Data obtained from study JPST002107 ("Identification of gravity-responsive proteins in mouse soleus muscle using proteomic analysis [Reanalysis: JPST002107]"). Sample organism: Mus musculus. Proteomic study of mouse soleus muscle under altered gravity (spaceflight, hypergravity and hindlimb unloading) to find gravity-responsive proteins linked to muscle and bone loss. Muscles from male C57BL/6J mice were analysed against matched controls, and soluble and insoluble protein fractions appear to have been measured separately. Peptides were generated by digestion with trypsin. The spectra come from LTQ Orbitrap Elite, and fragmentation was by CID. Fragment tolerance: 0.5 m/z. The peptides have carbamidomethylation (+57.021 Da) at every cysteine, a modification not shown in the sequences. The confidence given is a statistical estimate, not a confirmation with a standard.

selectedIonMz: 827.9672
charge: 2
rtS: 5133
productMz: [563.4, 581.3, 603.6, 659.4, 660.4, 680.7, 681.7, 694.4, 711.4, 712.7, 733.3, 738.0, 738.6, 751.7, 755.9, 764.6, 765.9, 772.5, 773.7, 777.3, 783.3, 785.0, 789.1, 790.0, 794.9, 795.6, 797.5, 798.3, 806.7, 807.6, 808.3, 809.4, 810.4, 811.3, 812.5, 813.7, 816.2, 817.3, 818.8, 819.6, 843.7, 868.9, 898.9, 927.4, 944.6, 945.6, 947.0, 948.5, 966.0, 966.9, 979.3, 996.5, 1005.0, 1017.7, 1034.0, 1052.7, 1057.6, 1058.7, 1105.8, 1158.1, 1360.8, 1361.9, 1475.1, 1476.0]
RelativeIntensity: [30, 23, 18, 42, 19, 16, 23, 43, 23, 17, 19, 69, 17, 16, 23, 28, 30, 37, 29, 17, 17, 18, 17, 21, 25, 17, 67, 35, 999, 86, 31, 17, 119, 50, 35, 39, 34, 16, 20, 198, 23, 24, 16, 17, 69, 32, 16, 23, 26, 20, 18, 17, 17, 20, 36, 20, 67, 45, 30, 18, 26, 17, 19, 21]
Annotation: 659.4 = y(6) | 772.5 = y(7) +L | 843.7 = y(8) +A | 944.6 = y(9) +T | 1057.6 = y(10) +L | 738.0 = y(14)^2 | 711.4 = b(6) | 660.4 = y(6) isotope | 945.6 = y(9) isotope | 1058.7 = y(10) isotope
Sequence: (+43.01)-HGCTVLTALGTILKK
Match probability: 0.40
Observed mass: 1653.920 Da